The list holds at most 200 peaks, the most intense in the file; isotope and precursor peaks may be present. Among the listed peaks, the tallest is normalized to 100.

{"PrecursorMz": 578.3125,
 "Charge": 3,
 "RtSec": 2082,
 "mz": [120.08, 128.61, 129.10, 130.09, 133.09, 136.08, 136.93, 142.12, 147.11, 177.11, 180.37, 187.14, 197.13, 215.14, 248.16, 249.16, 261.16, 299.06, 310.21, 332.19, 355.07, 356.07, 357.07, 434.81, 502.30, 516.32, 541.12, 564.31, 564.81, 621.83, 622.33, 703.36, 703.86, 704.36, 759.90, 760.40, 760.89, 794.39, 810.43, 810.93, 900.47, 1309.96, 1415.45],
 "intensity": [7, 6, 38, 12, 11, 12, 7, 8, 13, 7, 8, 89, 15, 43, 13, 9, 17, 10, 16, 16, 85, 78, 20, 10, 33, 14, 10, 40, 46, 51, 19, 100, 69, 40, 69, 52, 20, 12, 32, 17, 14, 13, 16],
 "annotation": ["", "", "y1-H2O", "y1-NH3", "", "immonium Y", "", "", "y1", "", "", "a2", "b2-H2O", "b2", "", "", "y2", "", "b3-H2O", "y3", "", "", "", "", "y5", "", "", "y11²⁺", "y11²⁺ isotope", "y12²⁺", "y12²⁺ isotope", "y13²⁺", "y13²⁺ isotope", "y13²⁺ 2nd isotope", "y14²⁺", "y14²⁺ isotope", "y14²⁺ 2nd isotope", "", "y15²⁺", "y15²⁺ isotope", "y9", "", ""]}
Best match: LTIYDARPSVN[Deamidated]AVANK (prob. 0.99)
Chemical formula: C76H125N21O25
Calculated mass: 1731.9155 Da
Precursor mass error: +0.1 ppm
Bonds covered: 10 of 15
Source protein: Myotubularin (MTM1, Q13496)
Protein positions: 274-289
Species: Homo sapiens
Neutral mass: 1731.916 Da

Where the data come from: In terms of species, the sample is from Homo sapiens. enzyme=trypsin. The spectra were recorded with HCD fragmentation.